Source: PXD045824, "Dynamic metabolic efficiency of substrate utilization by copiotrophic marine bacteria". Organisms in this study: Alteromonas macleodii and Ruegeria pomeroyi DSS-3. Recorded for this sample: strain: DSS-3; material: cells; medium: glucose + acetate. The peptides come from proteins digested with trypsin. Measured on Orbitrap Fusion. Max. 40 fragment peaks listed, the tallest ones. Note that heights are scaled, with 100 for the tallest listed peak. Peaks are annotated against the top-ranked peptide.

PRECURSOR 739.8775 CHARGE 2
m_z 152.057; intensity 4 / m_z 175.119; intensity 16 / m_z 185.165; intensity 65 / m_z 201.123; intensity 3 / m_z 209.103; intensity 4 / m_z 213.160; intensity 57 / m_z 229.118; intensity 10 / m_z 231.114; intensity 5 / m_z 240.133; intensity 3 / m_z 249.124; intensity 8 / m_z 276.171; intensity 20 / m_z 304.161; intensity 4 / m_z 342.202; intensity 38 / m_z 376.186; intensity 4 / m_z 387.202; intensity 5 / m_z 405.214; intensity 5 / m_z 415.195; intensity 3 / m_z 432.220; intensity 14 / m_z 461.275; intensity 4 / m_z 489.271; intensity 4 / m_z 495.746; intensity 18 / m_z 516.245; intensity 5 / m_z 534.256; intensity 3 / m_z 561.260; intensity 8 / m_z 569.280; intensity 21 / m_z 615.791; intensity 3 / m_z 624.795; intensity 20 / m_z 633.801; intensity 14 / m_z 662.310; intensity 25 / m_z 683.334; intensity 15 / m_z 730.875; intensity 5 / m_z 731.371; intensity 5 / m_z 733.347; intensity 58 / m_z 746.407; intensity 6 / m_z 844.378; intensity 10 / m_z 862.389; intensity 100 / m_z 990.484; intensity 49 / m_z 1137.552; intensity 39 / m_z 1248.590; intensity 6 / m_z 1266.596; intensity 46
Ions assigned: y1 = 175.119 | a2 = 185.165 | internal VE-28 = 201.123 | b2 = 213.160 | internal VE = 229.118 | internal FK = 276.171 | y2 = 304.161 | b3 = 342.202 | internal VEF = 376.186 | internal EFK-18 = 387.202 | internal EFK = 405.214 | y3-17 = 415.195 | y3 = 432.220 | a4 = 461.275 | b4 = 489.271 | y8^2 = 495.746 | internal EFKE = 534.256 | y4 = 561.260 | y9^2 = 569.280 | y10-18^2 = 624.795 | y10^2 = 633.801 | y5 = 662.310 | y11^2 = 683.334 | parent-18^2 = 730.875 | parent-17^2 = 731.371 | y6 = 733.347 | b6 = 746.407 | y7-18 = 844.378 | y7 = 862.389 | y8 = 990.484 | y9 = 1137.552 | y10-18 = 1248.590 | y10 = 1266.596
ID: IVEFKEATEQER [almost certain, 99%]
Molecular formula: C64H103N17O23
Monoisotopic mass: 1477.7413 Da
Mass error: -0.6 ppm
Share of listed intensity explained: 96%
Cleavages seen: 11 of 11
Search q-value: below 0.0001
Organism: Ruegeria pomeroyi